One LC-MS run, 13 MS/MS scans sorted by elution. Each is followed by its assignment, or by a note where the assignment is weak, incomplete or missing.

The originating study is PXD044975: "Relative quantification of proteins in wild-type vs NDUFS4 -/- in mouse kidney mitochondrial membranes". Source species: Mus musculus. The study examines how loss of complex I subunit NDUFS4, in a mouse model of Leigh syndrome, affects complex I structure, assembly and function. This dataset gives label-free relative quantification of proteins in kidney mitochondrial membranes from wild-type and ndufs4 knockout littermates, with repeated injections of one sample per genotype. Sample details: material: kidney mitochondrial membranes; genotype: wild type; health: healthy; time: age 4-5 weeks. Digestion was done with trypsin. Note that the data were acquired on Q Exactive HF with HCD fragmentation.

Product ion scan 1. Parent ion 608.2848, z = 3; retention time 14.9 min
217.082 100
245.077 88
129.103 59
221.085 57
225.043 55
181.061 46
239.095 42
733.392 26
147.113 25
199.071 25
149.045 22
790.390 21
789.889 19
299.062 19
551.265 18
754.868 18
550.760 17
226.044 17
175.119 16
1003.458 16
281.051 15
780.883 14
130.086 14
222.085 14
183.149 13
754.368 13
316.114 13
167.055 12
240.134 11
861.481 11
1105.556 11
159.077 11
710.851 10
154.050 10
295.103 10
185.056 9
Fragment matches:
129.103	y1-H2O
130.086	y1-NH3
147.113	y1
217.082	a2
245.077	b2
316.114	b3
710.851	y12++
733.392	y6
754.368	y13++
754.868	y13++ isotope
780.883	y14-H2O++
789.889	y14++
790.390	y14++ isotope
861.481	y7
1105.556	y9
Candidates, best first: {"DEASTDVDEKPKETMK": "probable"}

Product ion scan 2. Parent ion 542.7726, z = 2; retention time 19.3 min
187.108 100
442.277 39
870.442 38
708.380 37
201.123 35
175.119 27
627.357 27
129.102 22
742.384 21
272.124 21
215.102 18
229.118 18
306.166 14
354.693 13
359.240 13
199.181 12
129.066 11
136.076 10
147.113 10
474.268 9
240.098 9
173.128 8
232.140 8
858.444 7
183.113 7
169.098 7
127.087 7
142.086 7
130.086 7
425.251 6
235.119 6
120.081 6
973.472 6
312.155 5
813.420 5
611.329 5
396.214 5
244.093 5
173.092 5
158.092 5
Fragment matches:
129.066	internal GA
158.092	y1-NH3
175.119	y1
187.108	a2
215.102	b2
232.140	y2
244.093	internal GAD
272.124	b3
425.251	y4-NH3
442.277	y4
627.357	y6
742.384	y7
813.420	y8
870.442	y9
Candidates, best first: {"DVGADGQPLGR": "secure"}

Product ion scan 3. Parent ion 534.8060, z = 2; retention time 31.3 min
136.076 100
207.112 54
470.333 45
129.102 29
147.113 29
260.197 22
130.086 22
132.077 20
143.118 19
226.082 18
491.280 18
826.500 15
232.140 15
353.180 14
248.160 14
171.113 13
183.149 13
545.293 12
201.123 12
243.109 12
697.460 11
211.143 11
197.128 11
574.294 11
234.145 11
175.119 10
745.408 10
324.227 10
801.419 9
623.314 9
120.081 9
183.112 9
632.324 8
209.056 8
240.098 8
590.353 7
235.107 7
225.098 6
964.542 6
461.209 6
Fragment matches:
129.102	y1-H2O
130.086	y1-NH3
147.113	y1
225.098	b2-H2O
226.082	b2-NH3
243.109	b2
260.197	y2
324.227	internal LPI
470.333	y4
697.460	y6
826.500	y7
Candidates, best first: {"NQENLPILK": "secure"}

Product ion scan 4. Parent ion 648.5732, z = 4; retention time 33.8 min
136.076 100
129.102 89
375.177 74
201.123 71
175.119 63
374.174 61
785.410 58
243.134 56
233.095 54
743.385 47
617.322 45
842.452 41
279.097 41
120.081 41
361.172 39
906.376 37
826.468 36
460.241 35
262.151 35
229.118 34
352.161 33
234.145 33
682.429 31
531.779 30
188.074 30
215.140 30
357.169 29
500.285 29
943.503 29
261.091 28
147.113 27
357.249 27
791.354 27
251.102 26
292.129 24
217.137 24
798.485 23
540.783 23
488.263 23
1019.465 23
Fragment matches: nothing assigned
Candidates, best first: none found

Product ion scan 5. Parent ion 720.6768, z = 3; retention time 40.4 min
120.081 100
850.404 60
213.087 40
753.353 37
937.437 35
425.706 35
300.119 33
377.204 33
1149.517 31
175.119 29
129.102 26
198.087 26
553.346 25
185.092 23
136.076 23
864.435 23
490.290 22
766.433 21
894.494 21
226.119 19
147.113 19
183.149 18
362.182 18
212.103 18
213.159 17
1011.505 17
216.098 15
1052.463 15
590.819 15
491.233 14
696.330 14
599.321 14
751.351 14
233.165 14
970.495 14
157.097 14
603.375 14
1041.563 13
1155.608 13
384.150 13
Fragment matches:
120.081	Imm-F
136.076	Imm-Y
157.097	internal SP-CO
175.119	y1
185.092	internal SP
198.087	internal GGT-H2O
212.103	internal PGG
213.087	internal PD
216.098	internal GGT
226.119	y3++
300.119	internal PDS
425.706	y8++
491.233	b4
599.321	internal PQPYI
696.330	y6
751.351	b6
753.353	y7
850.404	y8
864.435	b7
937.437	y9
1011.505	b8
1052.463	y10
1149.517	y11
Candidates, best first: {"QHPQPYIFPDSPGGTSFER": "secure"}

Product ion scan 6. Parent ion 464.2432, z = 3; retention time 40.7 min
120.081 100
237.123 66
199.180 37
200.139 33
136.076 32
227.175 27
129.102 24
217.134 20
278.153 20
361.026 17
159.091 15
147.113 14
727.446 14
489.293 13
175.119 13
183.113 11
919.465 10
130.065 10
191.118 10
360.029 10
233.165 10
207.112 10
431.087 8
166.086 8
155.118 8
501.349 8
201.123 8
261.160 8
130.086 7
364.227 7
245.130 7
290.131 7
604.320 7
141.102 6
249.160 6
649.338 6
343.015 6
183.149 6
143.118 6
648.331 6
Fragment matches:
120.081	Imm-F
159.091	Imm-W
175.119	y1
200.139	a2
489.293	y3
604.320	y4
919.465	y7
Candidates, best first: {"NLPFSVEN[Deamidated]KWR": "uncertain"}

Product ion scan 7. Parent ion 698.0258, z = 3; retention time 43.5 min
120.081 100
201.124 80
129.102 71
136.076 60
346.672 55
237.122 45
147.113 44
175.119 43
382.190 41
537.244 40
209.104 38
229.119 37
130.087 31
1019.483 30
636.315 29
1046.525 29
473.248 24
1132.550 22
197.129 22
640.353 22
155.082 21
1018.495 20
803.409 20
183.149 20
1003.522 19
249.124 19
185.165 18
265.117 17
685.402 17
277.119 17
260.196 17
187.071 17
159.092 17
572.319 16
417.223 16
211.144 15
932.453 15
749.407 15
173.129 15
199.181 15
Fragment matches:
175.119	y1
187.071	b2
473.248	y5-CH4SO
537.244	y5
572.319	y6-CH4SO
636.315	y6
685.402	y7-CH4SO
Candidates, best first: {"DAEVSKSDIGEVILVGGM[Oxidation]TR": "favoured"}

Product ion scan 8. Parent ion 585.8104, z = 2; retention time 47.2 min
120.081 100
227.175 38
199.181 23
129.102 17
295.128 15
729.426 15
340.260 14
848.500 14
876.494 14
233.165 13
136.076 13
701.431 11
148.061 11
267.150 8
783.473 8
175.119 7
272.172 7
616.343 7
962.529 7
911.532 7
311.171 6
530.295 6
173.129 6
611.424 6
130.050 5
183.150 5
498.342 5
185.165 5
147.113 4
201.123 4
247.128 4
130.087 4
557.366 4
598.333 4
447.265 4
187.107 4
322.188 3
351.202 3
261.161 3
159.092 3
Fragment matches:
120.081	Imm-F
130.050	y1-H2O
148.061	y1
295.128	y2
598.333	b6-H2O
616.343	b6
701.431	a7
729.426	b7
848.500	a8
876.494	b8
Candidates, best first: {"RISATSIFFE": "favoured"}

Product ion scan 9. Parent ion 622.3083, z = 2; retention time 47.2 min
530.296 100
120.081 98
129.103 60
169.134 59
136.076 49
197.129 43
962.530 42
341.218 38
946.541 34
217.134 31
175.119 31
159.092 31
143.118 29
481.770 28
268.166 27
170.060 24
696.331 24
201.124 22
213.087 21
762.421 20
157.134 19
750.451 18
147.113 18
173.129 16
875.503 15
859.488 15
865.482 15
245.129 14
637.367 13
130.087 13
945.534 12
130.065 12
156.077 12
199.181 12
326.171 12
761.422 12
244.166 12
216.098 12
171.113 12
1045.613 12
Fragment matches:
120.081	Imm-F
129.103	a2
156.077	y1
696.331	y6
Candidates, best first: {"GVFPFPEVSQH": "outside chance"}

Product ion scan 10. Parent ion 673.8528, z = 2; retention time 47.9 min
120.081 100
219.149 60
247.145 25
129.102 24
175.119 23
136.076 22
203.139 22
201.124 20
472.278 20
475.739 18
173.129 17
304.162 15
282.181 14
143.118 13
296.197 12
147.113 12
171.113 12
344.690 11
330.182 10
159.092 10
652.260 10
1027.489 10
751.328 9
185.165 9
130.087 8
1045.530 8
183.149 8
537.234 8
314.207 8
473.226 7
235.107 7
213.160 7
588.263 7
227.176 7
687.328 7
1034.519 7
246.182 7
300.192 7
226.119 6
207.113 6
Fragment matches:
173.129	a2
201.124	b2
203.139	y2
282.181	b3-H2O
300.192	b3
1027.489	b11-H2O
Candidates, best first: {"ISVMGGEQAATVLA": "uncertain"}

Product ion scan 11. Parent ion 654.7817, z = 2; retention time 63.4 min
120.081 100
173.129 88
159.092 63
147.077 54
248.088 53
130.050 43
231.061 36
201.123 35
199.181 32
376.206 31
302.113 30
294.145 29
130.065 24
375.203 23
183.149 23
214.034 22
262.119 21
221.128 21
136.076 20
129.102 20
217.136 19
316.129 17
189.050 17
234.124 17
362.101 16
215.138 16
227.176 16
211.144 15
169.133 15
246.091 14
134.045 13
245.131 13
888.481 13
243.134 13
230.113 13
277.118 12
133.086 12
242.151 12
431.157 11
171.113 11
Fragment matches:
134.045	y1
159.092	Imm-W
173.129	a2
201.123	b2
231.061	y2-NH3
248.088	y2
362.101	y3-NH3
431.157	internal DWE
Candidates, best first: {"TVWDWELMND": "uncertain"}

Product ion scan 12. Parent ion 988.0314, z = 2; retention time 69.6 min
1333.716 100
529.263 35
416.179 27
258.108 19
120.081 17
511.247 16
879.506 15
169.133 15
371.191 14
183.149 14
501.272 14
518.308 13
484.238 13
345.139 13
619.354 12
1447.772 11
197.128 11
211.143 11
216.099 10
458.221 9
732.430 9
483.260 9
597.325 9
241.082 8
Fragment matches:
120.081	Imm-F
169.133	internal PV-CO
183.149	internal IP-CO
197.128	internal PV
211.143	internal IP
216.099	internal SQ
258.108	internal QE
345.139	internal SQE
371.191	internal QEL
416.179	b4
458.221	internal SQEL
511.247	b5-H2O
518.308	y4
529.263	b5
619.354	y5
732.430	y6
879.506	y7
1333.716	y11
Candidates, best first: {"ASQELIPIEDFITPVRF": "probable"}

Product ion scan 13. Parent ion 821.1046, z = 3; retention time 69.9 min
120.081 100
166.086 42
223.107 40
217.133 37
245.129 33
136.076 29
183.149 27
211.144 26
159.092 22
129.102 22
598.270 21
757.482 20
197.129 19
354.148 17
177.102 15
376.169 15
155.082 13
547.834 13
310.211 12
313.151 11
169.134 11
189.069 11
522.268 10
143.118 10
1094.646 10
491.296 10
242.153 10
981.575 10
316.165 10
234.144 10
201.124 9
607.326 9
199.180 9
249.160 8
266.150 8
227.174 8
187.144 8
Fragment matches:
120.081	Imm-F
155.082	internal GP
166.086	y1
169.134	internal PV-CO
183.149	a2
189.069	internal MG
197.129	internal PV
211.144	b2
217.133	internal PF-CO
223.107	y2
245.129	internal PF
310.211	internal PVI
313.151	internal GPGT
316.165	internal APF
354.148	y3
376.169	internal PFM
491.296	b9++
547.834	b10++
598.270	y5
981.575	b9
Candidates, best first: {"LPFKPTTPVIMVGPGTGVAPFMGF": "probable"}